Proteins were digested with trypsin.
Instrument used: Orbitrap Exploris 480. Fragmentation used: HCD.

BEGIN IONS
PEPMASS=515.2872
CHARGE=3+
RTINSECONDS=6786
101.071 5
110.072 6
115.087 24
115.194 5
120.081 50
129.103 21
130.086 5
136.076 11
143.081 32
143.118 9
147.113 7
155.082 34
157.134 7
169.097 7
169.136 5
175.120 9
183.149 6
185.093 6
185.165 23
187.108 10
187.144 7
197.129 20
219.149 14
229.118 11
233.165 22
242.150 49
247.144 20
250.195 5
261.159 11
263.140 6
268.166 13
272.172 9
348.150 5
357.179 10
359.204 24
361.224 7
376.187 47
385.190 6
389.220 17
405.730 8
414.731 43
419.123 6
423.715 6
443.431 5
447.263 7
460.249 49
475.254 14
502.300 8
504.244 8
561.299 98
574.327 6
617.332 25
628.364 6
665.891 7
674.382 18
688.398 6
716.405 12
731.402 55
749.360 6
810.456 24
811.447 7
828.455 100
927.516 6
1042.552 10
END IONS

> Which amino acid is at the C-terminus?
R = arginine.

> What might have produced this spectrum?
AAVFIDVPGLTTSPR
Chance of being right: 99%
Alternative assignments: none found

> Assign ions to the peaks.
828.455	y8
561.299	y5
731.402	y7
120.081	Imm-F
460.249	y4
242.150	b3
376.187	int. FID
414.731	y8^2+
155.082	int. PG
143.081	b2
617.332	b6
115.087	a2
359.204	y3
810.456	y8-18
233.165	int. FI-28
247.144	int. VF
197.129	int. VP
674.382	y6
389.220	b4
219.149	int. VF-28
475.254	int. VFID
268.166	int. PGL
716.405	b7
261.159	int. FI
229.118	int. ID
1042.552	y10
175.120	y1
272.172	y2
502.300	b5
405.730	y8-18^2+
361.224	a4
185.093	int. SP
688.398	a7
927.516	y9

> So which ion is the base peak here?
m/z 828.455 represents y8, namely the last 8 residues (PGLTTSPR), charge 1+.

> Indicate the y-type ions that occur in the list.
y1, y2, y3, y4, y5, y6, y7, y8, y9 and y10.

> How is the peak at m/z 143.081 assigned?
m/z 143.081 is assigned as b2, that is, the first 2 residues (AA), charge 1+.

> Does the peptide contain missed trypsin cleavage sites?
Zero missed sites.